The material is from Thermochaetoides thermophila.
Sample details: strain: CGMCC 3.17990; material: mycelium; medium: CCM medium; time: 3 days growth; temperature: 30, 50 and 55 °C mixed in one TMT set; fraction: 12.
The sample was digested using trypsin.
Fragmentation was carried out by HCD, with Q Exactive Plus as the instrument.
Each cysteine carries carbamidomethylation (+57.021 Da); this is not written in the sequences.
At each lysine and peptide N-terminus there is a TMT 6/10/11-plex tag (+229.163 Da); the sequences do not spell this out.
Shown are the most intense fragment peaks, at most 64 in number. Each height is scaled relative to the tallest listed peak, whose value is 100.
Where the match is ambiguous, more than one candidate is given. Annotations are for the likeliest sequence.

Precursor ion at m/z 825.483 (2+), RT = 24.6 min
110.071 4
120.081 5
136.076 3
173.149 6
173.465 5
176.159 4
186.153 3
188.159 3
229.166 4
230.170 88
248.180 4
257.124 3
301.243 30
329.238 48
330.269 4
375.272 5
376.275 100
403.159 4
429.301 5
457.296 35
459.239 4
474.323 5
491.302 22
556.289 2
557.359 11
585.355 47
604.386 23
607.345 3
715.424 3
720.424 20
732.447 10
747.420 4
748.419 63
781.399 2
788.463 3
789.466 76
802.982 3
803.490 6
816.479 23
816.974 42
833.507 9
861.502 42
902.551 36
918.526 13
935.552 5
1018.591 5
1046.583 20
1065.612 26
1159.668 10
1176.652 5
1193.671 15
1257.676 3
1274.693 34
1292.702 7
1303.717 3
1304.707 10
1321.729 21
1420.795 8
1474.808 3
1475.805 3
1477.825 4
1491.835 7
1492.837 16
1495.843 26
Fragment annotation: 376.275 -> y1 +K, 491.302 -> y2 +D, 604.386 -> y3 +L, 732.447 -> y4 +Q, 789.466 -> y5 +G, 902.551 -> y6 +I, 1065.612 -> y7 +Y, 1193.671 -> y8 +Q, 1321.729 -> y9 +Q, 329.238 -> b1 +V, 457.296 -> b2 +Q, 585.355 -> b3 +Q, 748.419 -> b4 +Y, 861.502 -> b5 +I, 918.526 -> b6 +G, 1046.583 -> b7 +Q, 1159.668 -> b8 +L, 1274.693 -> b9 +D, 715.424 -> y4-17, 1176.652 -> y8-17, 1303.717 -> y9-18, 1304.707 -> y9-17, 1257.676 -> b9-17, 301.243 -> a1, 429.301 -> a2, 557.359 -> a3, 720.424 -> a4, 833.507 -> a5, 1018.591 -> a7, 816.479 -> precursor-18^2, 816.974 -> precursor-17^2, 257.124 -> internal QQ, 136.076 -> imm. Y, 230.170 -> intact tag
Putative peptide: VQQYIGQLDK, 99%
PTMs: only the fixed ones
Calculated mass: 1648.9554 Da
Explained intensity: 85%
Backbone bonds with an ion: 9 of 9
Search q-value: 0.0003
Species: Chaetomium thermophilum
Observed mass: 1648.951 Da
Stretches of unproven order: none